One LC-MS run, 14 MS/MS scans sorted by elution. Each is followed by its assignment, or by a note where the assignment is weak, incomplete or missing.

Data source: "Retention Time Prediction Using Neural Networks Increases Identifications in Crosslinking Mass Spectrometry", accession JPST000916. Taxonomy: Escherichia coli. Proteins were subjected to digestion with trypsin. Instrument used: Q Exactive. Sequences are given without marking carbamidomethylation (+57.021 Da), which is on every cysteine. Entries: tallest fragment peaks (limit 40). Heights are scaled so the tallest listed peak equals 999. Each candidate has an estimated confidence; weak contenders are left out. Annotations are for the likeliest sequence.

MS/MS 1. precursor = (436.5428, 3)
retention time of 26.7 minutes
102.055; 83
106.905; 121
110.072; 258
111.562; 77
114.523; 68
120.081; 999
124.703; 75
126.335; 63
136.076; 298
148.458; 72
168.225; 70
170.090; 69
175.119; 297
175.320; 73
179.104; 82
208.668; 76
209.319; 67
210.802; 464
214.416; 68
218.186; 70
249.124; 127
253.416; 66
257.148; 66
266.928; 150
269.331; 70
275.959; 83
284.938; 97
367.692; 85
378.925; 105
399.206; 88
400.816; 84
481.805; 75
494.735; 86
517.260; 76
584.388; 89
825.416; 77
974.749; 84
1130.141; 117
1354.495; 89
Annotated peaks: nothing assigned
Shortlist: not identified

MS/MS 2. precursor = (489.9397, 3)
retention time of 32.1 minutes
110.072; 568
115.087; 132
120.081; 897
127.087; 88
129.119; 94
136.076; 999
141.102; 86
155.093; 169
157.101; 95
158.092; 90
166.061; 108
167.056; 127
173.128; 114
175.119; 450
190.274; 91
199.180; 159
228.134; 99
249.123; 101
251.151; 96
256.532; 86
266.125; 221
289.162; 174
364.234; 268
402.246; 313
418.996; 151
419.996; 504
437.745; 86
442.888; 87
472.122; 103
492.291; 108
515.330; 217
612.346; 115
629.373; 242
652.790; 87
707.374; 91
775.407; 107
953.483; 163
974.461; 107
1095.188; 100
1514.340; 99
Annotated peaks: nothing assigned
Shortlist: not identified

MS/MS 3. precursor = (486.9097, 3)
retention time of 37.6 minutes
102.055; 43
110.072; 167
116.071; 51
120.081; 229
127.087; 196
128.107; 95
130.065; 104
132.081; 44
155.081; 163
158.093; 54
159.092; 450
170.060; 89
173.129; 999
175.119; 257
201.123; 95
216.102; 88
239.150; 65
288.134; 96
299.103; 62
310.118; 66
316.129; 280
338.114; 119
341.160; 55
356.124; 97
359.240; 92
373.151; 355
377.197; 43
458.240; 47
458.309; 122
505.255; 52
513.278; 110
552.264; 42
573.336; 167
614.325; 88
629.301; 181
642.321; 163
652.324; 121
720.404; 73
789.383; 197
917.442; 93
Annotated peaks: nothing assigned
Shortlist: none found

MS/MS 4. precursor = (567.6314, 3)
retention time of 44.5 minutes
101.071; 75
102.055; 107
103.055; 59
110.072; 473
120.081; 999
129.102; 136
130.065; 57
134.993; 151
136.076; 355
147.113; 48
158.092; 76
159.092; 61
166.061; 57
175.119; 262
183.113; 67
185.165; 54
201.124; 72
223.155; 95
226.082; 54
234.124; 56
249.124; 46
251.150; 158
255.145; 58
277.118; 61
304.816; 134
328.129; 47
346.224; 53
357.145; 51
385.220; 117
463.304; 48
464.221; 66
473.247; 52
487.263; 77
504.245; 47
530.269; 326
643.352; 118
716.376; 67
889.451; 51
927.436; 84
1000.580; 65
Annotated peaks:
102.055	immonium E
110.072	immonium H
120.081	immonium F
136.076	immonium Y
158.092	y1-NH3
175.119	y1
223.155	a2
249.124	internal FT
251.150	b2
255.145	y2-NH3
464.221	b8-H2O^2
473.247	y4
530.269	y5
643.352	y6
927.436	b8-H2O
Shortlist:
* IHPGEYFTLIGNSPR (0.90)

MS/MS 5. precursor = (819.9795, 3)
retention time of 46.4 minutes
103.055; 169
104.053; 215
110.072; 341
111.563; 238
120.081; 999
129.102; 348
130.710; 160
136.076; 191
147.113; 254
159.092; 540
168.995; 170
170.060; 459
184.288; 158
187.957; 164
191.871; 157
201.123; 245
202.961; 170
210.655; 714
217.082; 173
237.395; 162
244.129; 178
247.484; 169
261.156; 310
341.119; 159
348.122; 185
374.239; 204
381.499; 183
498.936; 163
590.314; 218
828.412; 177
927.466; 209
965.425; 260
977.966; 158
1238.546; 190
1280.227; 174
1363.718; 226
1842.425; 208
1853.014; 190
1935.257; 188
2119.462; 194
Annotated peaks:
104.053	immonium M
110.072	immonium H
120.081	immonium F
129.102	y1-H2O
136.076	immonium Y
147.113	y1
159.092	immonium W
244.129	y2-NH3
261.156	y2
348.122	internal MTD
374.239	y3
590.314	y5
965.425	y8
Shortlist:
* WM[Oxidation]YHYCCDNFDEMTDINK (0.85)
* anything else (0.15)

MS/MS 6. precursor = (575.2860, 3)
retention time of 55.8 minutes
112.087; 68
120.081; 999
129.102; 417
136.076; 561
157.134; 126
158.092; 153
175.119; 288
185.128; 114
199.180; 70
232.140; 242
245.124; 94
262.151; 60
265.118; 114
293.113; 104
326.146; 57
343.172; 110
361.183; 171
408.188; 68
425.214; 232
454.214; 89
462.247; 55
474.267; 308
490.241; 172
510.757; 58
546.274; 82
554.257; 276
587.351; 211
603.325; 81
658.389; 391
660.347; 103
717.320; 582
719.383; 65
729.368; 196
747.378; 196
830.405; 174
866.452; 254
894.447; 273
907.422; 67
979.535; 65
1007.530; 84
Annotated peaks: nothing assigned
Shortlist: no confident match

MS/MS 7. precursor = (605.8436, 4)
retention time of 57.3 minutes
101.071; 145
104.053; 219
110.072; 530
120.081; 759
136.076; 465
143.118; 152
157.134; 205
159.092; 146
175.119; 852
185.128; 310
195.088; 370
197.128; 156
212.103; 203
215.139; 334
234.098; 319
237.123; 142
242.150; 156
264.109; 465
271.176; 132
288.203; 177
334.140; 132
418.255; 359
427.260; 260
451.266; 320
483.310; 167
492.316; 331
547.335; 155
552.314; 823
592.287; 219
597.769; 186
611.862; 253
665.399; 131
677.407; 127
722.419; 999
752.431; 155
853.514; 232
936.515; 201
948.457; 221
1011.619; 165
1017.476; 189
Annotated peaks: nothing assigned
Shortlist: unknown

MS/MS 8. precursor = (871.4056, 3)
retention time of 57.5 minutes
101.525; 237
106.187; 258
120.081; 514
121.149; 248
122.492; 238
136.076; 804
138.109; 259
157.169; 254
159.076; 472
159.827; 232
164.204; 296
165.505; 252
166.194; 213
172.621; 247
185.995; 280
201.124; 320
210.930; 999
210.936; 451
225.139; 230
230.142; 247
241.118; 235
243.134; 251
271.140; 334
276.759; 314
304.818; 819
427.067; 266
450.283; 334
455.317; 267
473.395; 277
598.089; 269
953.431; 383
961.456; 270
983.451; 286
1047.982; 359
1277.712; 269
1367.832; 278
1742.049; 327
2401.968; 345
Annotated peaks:
120.081	immonium F
136.076	immonium Y
159.076	b2
271.140	internal GVN
450.283	y3
953.431	y8
983.451	y18^2
Shortlist:
* TGVNFGAGM[Oxidation]TGGFAYVLDESGDFRK (0.60)
* anything else (0.40)

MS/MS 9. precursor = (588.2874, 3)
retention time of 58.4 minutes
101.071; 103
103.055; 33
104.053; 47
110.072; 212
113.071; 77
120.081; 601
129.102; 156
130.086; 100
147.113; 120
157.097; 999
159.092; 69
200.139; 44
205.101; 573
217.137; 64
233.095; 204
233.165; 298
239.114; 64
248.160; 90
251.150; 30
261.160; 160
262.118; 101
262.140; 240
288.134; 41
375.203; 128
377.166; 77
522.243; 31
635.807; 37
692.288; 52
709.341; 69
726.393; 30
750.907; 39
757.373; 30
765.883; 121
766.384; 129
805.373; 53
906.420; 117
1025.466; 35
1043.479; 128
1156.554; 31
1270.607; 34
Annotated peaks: nothing assigned
Shortlist: no reliable match

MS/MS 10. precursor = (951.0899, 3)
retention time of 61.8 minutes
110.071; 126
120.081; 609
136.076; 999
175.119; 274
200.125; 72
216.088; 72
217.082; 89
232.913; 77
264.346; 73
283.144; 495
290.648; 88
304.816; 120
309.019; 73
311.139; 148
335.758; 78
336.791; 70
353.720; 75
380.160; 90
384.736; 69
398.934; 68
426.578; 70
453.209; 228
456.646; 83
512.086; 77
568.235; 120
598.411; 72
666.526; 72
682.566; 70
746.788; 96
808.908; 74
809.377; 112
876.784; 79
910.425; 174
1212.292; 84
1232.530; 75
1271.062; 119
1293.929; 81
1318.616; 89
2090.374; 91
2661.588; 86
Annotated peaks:
110.071	immonium H
120.081	immonium F
136.076	immonium Y
175.119	y1
217.082	internal SE
283.144	a2
311.139	b2
380.160	b3-H2O
453.209	y3
568.235	y4
809.377	y6
910.425	y7
1271.062	y21^2
Shortlist:
* YFSEINEFTHEDLANMTQIDYDR (0.90)

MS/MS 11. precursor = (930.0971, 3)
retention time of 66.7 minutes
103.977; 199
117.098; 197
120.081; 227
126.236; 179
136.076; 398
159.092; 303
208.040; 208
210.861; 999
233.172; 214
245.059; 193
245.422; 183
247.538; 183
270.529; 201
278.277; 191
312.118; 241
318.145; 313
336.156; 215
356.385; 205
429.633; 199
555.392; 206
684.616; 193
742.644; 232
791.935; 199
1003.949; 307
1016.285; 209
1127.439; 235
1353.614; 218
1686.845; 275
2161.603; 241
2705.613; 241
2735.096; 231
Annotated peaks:
120.081	immonium F
136.076	immonium Y
159.092	immonium W
318.145	b3-H2O
336.156	b3
1003.949	y18^2
Shortlist:
* AYTFIWGMVGENQVFDDM[Oxidation]DHVAVK (0.35)
* AYTFIWGM[Oxidation]VGENQVFDDMDHVAVK (0.25)
* anything else (0.40)

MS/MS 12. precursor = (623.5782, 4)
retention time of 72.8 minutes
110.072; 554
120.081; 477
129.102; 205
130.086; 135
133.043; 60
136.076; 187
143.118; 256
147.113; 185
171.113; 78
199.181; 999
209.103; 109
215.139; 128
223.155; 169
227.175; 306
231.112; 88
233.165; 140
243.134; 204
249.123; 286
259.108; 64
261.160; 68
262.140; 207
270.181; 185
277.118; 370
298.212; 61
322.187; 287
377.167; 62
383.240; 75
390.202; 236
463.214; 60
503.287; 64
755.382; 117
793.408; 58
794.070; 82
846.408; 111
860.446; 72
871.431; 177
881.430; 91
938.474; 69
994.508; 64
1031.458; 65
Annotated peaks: nothing assigned
Shortlist: no reliable match

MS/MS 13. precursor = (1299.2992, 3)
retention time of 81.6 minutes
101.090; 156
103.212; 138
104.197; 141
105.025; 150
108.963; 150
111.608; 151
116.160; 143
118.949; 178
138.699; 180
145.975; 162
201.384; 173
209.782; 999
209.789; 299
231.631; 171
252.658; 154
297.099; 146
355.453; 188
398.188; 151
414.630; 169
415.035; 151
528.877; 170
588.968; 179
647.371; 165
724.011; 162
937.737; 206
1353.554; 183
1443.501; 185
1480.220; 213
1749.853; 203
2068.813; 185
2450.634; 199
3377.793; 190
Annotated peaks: nothing assigned
Shortlist: unknown

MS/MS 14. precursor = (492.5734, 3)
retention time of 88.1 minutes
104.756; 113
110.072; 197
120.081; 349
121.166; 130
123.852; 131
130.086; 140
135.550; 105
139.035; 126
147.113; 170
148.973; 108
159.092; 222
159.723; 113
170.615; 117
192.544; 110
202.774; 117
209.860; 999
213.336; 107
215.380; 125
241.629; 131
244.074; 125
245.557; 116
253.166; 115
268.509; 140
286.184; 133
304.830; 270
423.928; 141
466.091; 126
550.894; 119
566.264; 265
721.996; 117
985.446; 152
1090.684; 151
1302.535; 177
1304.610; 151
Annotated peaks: nothing assigned
Shortlist: not identified